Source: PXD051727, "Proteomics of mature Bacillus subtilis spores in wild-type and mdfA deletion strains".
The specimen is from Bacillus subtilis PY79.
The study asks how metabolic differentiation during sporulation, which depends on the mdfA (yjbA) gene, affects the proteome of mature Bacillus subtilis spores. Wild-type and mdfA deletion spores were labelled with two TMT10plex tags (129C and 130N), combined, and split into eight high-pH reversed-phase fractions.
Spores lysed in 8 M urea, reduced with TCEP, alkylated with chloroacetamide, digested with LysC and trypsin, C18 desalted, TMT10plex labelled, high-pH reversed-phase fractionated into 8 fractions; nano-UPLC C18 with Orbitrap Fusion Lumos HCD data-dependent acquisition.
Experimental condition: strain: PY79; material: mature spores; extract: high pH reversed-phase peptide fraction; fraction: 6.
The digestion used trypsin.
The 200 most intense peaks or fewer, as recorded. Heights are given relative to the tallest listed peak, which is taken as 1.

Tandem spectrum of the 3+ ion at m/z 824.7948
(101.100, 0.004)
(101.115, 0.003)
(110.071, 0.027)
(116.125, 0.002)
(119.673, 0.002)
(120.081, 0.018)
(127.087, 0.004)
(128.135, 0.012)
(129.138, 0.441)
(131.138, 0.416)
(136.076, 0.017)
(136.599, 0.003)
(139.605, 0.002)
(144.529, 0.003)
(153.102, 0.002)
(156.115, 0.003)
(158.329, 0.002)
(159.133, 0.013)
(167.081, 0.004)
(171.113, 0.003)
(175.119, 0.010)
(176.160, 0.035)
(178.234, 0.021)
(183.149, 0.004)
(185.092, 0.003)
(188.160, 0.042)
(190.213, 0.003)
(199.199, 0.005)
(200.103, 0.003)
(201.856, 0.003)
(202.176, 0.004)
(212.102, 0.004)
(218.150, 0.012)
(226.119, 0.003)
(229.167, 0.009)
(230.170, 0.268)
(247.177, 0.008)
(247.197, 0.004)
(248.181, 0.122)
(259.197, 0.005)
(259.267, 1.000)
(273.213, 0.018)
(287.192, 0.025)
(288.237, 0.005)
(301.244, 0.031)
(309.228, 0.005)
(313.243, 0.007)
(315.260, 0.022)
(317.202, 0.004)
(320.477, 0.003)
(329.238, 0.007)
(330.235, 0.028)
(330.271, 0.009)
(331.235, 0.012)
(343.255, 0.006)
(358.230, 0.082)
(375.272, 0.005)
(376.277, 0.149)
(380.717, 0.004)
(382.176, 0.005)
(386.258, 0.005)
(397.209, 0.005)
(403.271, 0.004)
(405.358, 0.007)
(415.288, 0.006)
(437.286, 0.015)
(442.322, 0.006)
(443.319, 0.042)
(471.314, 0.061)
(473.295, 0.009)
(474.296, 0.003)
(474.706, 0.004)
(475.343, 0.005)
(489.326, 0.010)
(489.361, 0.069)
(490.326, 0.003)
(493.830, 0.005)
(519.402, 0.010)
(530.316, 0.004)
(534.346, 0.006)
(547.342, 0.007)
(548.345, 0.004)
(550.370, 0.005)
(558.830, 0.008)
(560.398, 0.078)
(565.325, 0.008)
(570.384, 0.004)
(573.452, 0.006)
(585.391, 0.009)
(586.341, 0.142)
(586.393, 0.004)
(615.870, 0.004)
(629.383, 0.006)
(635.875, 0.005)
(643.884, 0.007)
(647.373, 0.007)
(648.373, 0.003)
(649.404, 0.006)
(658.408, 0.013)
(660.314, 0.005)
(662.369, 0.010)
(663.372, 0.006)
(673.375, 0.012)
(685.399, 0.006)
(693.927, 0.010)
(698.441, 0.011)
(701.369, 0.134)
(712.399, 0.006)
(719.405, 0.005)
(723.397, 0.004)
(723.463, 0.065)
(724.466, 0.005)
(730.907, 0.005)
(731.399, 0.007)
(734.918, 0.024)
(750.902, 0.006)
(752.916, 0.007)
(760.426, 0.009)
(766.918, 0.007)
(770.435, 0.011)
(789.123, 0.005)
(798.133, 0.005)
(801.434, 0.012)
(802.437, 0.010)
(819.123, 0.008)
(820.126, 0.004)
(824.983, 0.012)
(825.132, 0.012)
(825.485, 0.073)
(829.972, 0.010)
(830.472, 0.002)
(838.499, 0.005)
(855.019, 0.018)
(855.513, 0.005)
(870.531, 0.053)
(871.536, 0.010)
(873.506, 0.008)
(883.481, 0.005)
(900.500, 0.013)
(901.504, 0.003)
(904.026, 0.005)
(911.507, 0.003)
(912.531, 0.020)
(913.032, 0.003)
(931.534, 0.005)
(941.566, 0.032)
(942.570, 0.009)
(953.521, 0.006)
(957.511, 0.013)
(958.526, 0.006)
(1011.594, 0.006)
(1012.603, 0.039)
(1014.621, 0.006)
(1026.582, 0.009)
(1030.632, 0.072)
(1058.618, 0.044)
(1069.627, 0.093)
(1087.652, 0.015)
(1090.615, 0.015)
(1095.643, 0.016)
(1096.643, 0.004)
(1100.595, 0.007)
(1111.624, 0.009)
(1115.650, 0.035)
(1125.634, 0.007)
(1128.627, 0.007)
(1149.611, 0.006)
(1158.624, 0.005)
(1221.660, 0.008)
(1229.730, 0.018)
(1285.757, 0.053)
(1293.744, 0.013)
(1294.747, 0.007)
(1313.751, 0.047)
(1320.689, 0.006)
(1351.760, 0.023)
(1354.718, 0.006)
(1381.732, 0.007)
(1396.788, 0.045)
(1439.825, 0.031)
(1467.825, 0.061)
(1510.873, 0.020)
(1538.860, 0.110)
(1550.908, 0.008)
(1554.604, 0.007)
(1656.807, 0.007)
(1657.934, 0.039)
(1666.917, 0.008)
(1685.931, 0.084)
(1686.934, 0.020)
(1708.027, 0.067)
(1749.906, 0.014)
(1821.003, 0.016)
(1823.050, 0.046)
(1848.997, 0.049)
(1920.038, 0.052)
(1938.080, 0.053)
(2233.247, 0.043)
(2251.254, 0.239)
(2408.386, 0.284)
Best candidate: [TMT6plex]-GAIDDK[TMT6plex]GPTM[Oxidation]AAFYALK[TMT6plex]
Assignment confidence: firm, 99%
Lower-ranked matches: none found
Molecular formula: C104[13C]12H185N22[15N]3O31S; Precursor error: -3.1 ppm; Share of listed intensity explained: 51%; Bonds covered: 15 of 16; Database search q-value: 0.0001; Protein: Putative dipeptidase YtjP (ytjP, O34944); Location: 113-129; Precursor neutral mass: 2471.363 Da; Stretches of unproven order: P8-T9
Peaks accounted for: y1 376.277, y2 489.361, y3 560.398, y4 723.463, y5 870.531, y6 941.566, y7 1012.603, b1 287.192, b2 358.230, b3 471.314, b4 586.341, b5 701.369, b6 1058.618, b7 1115.650, b9 1313.751, y8-64 1095.643, y10-64 1293.744, y12-64 1708.027, y13-64 1823.050, y14-64 1938.080, b10-64 1396.788, b11-64 1467.825, b12-64 1538.860, b13-64 1685.931, b14-64 1848.997, b15-64 1920.038, a1 259.197, a2 330.235, a3 443.319, a5 673.375, a6 1030.632, a7 1087.652, a9 1285.757, precursor-17^3+ 819.123, int. AFY 382.176, int. DK[TMT6plex]G 530.316, immonium F 120.081, immonium Y 136.076, tag ion 230.170, tag reporter 128.135, tag reporter 129.138, tag reporter 131.138, a2 M+1 331.235, y4 M+1 724.466, y5 M+1 871.536, y6 M+1 942.570, y8-64 M+1 1096.643, y10-64 M+1 1294.747, b13-64 M+1 1686.934